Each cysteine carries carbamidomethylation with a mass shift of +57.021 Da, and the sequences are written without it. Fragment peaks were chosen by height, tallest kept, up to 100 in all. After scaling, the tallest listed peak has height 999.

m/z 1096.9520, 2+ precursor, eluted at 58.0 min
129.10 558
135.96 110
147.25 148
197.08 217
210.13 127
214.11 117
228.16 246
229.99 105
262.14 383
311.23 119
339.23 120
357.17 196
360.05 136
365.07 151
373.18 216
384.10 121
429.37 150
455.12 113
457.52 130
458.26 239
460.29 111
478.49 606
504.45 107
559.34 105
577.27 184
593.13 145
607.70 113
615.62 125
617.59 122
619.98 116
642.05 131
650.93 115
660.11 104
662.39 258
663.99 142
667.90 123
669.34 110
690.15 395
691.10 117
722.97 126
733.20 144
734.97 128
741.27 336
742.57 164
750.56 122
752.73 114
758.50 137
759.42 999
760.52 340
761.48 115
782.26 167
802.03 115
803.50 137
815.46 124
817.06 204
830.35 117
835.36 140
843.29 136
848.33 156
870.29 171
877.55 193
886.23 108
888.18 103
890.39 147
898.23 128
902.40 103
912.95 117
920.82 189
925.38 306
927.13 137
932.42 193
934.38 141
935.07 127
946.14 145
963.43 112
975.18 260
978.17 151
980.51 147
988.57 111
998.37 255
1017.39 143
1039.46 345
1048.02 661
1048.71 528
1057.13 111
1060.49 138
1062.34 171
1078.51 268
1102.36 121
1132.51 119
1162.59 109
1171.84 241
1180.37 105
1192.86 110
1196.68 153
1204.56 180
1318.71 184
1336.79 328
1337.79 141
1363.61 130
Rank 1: KVEFTKDDDEEPS[+79.9663]DSEDK
Chance of being right: 98%
Modifications: phosphorylation on S13 | Chemical formula: C87H134N21O43P | Calculated mass: 2191.8682 Da | Precursor mass error: +9.7 ppm | Bond coverage: 11 of 17 | Protein: Cerevisin (PRB1, P09232) | Protein positions: 46-63 | Organism: Saccharomyces cerevisiae | Neutral mass: 2191.889 Da | Order not fixed by the main ion series: K1-V2, T5-D7, P12-S13, S15-E16
Explained peaks: {"129.10": "y1-H2O+", "147.25": "y1+", "210.13": "b2-H2O+", "228.16": "b2+", "262.14": "y2+", "339.23": "b3-H2O+", "357.17": "b3+", "373.18": "y3-H2O+", "478.49": "y4+", "504.45": "b4+", "577.27": "a5+", "593.13": "y5+", "662.39": "y6-H3PO4+", "759.42": "y7-H3PO4+", "760.52": "y7-H3PO4+ M+1", "830.35": "b7-H2O+", "848.33": "b7+", "963.43": "b8+", "1017.39": "y9-H3PO4+", "1048.02": "precursor-H3PO4++", "1060.49": "b9-H2O+", "1078.51": "b9+", "1132.51": "y10-H3PO4+", "1336.79": "b11+", "1337.79": "b11+ M+1"}

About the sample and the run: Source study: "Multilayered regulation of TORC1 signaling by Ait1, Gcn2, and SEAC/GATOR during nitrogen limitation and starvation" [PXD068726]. The sample is from Saccharomyces cerevisiae. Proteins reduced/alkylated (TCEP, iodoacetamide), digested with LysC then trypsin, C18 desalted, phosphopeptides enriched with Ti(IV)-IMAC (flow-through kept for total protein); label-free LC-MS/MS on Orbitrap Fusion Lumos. Proteins were cut into peptides with trypsin. Analysis was carried out on Orbitrap Fusion Lumos. Fragments were measured at unit resolution, so match them within 0.5 m/z.